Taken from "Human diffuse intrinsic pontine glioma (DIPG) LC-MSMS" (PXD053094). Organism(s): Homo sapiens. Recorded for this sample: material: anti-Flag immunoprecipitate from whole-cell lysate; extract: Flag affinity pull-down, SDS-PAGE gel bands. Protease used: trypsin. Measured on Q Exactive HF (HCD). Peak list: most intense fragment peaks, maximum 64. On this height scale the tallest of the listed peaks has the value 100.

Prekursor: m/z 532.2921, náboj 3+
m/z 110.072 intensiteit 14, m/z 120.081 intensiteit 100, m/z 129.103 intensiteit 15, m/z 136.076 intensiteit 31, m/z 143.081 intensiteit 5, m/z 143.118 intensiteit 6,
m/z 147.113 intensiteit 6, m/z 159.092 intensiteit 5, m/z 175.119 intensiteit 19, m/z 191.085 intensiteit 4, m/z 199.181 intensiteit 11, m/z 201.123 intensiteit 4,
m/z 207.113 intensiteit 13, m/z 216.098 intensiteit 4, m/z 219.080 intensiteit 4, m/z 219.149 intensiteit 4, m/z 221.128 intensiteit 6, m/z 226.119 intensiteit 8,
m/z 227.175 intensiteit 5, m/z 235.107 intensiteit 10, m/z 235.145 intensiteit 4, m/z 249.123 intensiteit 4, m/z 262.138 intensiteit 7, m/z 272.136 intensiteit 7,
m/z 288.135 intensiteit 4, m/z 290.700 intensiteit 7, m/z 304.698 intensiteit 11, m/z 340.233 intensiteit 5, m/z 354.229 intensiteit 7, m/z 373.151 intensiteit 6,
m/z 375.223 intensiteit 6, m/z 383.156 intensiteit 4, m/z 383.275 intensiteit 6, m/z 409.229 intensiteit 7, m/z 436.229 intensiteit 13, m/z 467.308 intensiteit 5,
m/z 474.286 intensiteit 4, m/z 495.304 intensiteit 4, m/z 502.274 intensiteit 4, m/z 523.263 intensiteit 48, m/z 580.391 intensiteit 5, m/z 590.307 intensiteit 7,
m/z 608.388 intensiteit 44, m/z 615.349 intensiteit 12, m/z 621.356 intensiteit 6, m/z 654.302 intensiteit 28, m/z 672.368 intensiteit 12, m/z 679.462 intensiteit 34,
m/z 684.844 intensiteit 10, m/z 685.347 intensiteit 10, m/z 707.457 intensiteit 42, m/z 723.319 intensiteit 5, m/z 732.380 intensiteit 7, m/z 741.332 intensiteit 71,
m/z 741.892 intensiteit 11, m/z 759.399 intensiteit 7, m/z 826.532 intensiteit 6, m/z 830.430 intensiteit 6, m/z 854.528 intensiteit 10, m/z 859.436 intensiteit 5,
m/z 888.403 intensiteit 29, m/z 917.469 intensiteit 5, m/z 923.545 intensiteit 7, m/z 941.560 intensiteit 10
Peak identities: y1 at 175.119; y3 at 436.229; y4 at 523.263; y4^2+ at 262.138; y5 at 654.302; y6 at 741.332; y7 at 888.403; y11^2+ at 684.844; b2 at 227.175; b3 at 383.275; b5 at 608.388; b5^2+ at 304.698; b6 at 707.457; b6^2+ at 354.229; b7 at 854.528; b8 at 941.560; y2-NH3 at 272.136; y6-H2O at 723.319; y12-H2O^2+ at 732.380; b8-H2O at 923.545; a2 at 199.181; a5 at 580.391; a6 at 679.462; a7 at 826.532; internal SM-CO at 191.085; internal FS-CO at 207.113; internal SM at 219.080; internal PQ at 226.119; internal FS at 235.107; internal LRPQ at 495.304; Imm-F at 120.081; y11^2+ iso1 at 685.347
Best hit: ILRPQVFSMSFNR
Match probability: 0.99
Theoretical neutral mass: 1593.8450 Da | Precursor mass error: +6.0 ppm | Intensity explained: 72% | Backbone bonds with an ion: 9 of 12 | Taxon: Homo sapiens | Order taken from the database: P4-Q5, F11-N12